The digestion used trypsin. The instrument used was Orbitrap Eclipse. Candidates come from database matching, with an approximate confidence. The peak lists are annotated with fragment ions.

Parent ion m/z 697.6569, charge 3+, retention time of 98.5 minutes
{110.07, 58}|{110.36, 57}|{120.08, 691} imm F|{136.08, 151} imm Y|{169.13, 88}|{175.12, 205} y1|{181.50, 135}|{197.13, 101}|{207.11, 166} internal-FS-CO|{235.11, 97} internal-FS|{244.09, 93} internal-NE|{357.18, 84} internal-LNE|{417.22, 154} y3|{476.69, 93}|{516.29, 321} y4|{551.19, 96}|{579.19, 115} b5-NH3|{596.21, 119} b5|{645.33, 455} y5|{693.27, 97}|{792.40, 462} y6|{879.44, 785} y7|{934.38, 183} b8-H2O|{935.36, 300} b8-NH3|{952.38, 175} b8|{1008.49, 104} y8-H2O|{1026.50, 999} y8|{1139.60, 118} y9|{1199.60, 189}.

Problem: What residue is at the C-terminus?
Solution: It is arginine (R).

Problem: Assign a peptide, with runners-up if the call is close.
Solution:
* QGSC[Carbamidomethyl]YLNEIFSFEVNQR (99%)

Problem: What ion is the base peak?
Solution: m/z 1026.50 is assigned as y8, that is, the last 8 residues (FSFEVNQR), charge 1+.